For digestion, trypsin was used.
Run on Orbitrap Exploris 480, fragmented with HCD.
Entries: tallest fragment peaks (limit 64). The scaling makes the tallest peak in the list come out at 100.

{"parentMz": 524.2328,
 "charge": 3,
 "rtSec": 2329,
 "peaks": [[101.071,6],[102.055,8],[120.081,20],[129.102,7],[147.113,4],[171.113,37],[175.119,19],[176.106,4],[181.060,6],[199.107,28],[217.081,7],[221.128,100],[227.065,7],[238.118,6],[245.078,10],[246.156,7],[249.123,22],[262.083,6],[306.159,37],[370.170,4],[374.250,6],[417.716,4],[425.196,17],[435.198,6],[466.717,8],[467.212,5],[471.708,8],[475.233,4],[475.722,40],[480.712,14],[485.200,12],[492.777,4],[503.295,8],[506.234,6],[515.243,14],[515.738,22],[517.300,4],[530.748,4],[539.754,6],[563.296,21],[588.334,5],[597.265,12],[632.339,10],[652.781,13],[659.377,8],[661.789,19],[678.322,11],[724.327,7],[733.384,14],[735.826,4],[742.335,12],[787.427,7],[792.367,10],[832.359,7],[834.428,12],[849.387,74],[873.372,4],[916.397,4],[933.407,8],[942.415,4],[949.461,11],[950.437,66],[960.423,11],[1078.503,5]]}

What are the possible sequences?
TFEDEDTTEEKAR
P(correct): 0.99

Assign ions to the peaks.
221.128	a2
249.123	b2
120.081	immonium F
661.789	y11(2+)
175.119	y1
733.384	y6
652.781	y11-18(2+)
597.265	y10(2+)
834.428	y7
949.461	y8
632.339	y5
102.055	immonium E
466.717	y8-17(2+)
503.295	y4
246.156	y2
539.754	y9(2+)
374.250	y3
1078.503	y9
530.748	y9-18(2+)
475.233	y8(2+)
417.716	y7(2+)
Probably co-isolated: NM(ox)QAALGEAK, 2+, precursor 524.76. Ions: y1 147.113, b2 262.083, y5 517.300, y6 588.334, y7 659.377, y8 787.427